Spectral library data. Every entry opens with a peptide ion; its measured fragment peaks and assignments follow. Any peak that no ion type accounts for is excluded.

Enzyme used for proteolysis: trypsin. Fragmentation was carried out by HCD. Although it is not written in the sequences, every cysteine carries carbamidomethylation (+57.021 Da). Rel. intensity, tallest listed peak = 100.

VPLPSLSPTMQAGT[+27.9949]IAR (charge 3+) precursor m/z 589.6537
<peaks>
101.071|12 = imm Q
104.053|38 = imm M
157.097|3 = int. PS-CO
158.092|8 = y(1)-NH3
167.082|3 = int. PS-H2O
169.134|12 = a(2)
171.113|7 = int. PT-CO
175.119|42 = y(1)
181.097|12 = int. PT-H2O
183.150|10 = int. PL-CO
185.092|11 = int. PS
197.129|20 = b(2)
199.108|6 = int. PT
200.103|3 = int. QA
201.124|6 = int. SL
211.144|10 = int. PL
229.130|9 = y(2)-NH3
246.156|11 = y(2)
260.106|9 = int. MQ
280.165|8 = int. LPS-H2O
298.176|9 = int. LPS
310.212|9 = b(3)
314.171|22 = int. T[+27.9949]IA
359.240|9 = y(3)
363.699|11 = y(7)-H2O^2
385.208|20 = int. PSLS
458.205|6 = int. PTMQ
470.272|3 = y(4)-H2O
488.284|3 = y(4)
494.297|3 = b(5)
508.312|7 = int. PLPSL
528.274|3 = y(5)-NH3
545.304|88 = y(5)
579.385|3 = a(6)
583.309|7 = int. PSLSPT
595.344|8 = int. PLPSLS
607.381|10 = b(6)
616.341|100 = y(6)
676.403|24 = b(7)-H2O
694.413|26 = b(7)
726.393|4 = y(7)-H2O
727.373|23 = y(7)-NH3
744.401|60 = y(7)
858.417|6 = y(8)-NH3
874.503|37 = b(9)-H2O
892.513|38 = b(9)
976.482|6 = y(9)
1023.550|9 = b(10)
1055.532|3 = y(10)-H2O
1073.535|3 = y(10)
</peaks>
Est. probability: 90%